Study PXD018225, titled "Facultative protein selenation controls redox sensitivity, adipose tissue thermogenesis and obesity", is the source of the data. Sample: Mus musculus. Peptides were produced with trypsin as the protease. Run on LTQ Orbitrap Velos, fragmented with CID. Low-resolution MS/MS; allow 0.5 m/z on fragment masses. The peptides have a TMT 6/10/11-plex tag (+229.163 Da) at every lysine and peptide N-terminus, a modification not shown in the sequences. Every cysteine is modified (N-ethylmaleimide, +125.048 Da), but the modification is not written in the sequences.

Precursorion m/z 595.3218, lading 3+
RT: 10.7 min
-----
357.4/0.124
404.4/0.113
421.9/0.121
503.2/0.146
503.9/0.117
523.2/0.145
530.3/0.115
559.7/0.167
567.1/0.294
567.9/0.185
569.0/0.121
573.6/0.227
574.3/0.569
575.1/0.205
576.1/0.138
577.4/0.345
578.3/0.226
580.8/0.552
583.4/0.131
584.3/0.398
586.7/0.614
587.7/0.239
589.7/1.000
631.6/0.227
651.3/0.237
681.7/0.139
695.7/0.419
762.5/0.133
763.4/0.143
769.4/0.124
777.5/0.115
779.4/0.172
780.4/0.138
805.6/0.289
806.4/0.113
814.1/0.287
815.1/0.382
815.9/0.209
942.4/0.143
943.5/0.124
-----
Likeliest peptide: RINQTYQQQYGR (confidence 99%)
Chemical formula: C74[13C]4H123N24[15N]O23
Theoretical neutral mass: 1782.9328 Da
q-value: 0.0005
Species: Mus musculus
Observed mass: 1782.944 Da
Residues whose order the peaks leave open: R1-N3, Q4-T5, Y10-G11
Marked peaks: [(523.2, "y4"), (651.3, "y5"), (779.4, "y6"), (942.4, "y7"), (586.7, "y9²⁺"), (421.9, "b5²⁺"), (503.2, "b6²⁺"), (631.6, "b8²⁺"), (695.7, "b9²⁺"), (805.6, "b11²⁺"), (577.4, "y9-H2O²⁺"), (589.7, "precursor-H2O³⁺")]